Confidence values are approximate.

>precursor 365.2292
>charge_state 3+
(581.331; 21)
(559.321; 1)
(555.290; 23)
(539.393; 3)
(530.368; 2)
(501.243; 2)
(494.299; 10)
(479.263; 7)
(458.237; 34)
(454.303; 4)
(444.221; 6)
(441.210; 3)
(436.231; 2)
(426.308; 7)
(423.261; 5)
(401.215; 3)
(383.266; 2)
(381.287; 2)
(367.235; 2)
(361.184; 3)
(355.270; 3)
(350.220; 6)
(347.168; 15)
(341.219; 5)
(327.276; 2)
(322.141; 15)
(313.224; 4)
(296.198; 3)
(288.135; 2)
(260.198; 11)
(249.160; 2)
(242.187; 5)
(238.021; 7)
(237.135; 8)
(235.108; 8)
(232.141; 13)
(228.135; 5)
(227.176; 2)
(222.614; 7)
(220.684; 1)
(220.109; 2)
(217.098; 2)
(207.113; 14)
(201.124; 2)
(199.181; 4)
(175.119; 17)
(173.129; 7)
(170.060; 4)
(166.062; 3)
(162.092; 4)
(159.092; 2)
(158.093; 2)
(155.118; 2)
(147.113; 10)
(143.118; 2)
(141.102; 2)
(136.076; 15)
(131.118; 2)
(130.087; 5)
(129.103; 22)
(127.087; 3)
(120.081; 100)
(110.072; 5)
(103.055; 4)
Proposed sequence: IKIIAPPE[Carbamidomethyl]R
Confidence: 75%
Next best: other (prob. 25%)
Precursor neutral mass: 1092.666 Da
Assigned peaks: 158.093 = y1-NH3 | 175.119 = y1 | 242.187 = b2 | 327.276 = a3 | 355.270 = b3 | 361.184 = y2 | 441.210 = y3-NH3 | 458.237 = y3 | 539.393 = b5 | 555.290 = y4

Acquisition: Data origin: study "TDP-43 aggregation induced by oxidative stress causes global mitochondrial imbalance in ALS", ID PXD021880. Sample source (organism): Mus musculus. The protein sample was treated with trypsin for digestion. The data come from Q Exactive HF. Peaks come from MaxQuant's processed lists, in which most multiply charged fragments are given as 1+.